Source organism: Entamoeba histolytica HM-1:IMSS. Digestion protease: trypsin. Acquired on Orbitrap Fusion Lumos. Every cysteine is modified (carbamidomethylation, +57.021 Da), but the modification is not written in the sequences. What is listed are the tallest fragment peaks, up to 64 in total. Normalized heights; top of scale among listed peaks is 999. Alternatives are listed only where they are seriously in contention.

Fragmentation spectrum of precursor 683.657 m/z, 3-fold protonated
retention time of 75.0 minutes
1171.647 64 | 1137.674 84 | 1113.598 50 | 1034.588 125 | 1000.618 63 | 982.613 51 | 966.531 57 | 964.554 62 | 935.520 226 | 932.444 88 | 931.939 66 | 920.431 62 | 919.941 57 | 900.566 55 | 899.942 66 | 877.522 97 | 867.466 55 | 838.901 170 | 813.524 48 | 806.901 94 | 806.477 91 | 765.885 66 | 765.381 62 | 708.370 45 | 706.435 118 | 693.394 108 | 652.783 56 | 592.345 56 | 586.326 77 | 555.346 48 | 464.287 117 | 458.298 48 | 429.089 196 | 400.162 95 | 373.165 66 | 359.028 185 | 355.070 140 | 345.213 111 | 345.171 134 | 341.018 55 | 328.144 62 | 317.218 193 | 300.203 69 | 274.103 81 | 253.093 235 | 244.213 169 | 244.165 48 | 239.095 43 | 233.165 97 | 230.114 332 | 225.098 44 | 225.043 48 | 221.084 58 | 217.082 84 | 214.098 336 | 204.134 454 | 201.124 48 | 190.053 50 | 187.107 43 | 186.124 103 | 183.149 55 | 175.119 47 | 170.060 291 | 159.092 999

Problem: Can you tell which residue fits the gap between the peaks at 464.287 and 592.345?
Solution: It works out to 128.058, which fits glutamine (Q) (residue mass 128.059).

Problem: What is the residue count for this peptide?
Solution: Its length is 16 residues.

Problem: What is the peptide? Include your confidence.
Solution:
1. WWM[Oxidation]DNEHVELTQFLGK (0.99)

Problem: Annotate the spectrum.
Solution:
ion	m/z
y2	204.134
y3	317.218
y4	464.287
y5	592.345
y6	693.394
y7	806.477
y8	935.520
y9	1034.588
y10	1171.647
y10²⁺	586.326
y13²⁺	765.381
y14²⁺	838.901
y15²⁺	931.939
b2	373.165
y2-H2O	186.124
y2-NH3	187.107
y14-CH4SO²⁺	806.901
y15-CH4SO²⁺	899.942
a2	345.171
internal-TQ	230.114
immonium W	159.092
y13²⁺+i	765.885
y15²⁺+i	932.444

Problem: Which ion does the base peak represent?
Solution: m/z 159.092 represents immonium W, namely the immonium ion of tryptophan.